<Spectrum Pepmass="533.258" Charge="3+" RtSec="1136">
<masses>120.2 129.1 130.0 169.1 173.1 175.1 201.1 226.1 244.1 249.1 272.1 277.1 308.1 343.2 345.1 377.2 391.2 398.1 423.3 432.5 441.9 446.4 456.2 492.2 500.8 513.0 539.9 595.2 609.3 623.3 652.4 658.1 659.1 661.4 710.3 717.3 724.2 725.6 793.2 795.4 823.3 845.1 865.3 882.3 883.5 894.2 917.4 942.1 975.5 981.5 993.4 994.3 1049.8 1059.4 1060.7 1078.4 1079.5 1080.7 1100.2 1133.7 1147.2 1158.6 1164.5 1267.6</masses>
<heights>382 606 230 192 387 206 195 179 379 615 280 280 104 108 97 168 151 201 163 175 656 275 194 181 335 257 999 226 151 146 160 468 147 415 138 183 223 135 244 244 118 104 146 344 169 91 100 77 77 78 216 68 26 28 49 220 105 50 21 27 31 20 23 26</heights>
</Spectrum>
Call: FENEPVSHSEPAVR (high)
Modified residues: none
Formula: C69H104N20O24
Monoisotopic mass: 1596.7532 Da
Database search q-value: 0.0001
Stretches of unproven order: S9-P11, A12-V13
Fragment matches:
m/z 120.2: imm(F)
m/z 173.1: y3++
m/z 175.1: y1
m/z 249.1: a2
m/z 277.1: b2
m/z 345.1: y3
m/z 391.2: b3
m/z 398.1: y7++
m/z 441.9: y8++
m/z 492.2: a4
m/z 539.9: y10++
m/z 595.2: y11-H2O++
m/z 652.4: y12-H2O++
m/z 658.1: y6
m/z 659.1: y6 iso1
m/z 661.4: y12++
m/z 725.6: y13++
m/z 795.4: y7
m/z 865.3: y8-NH3
m/z 882.3: y8
m/z 883.5: y8 iso1
m/z 981.5: y9
m/z 1078.4: y10
m/z 1079.5: y10 iso1

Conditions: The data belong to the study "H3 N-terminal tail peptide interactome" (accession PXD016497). The sample under study is from Xenopus laevis. Experimental condition: material: egg extract; extract: biotinylated H3.3 N-terminal tail peptide pull-down, streptavidin beads. Cleavage enzyme: trypsin. Peptides were fragmented with HCD and the spectra were recorded on Orbitrap Fusion. MS2 resolution: low (0.5 m/z tolerance).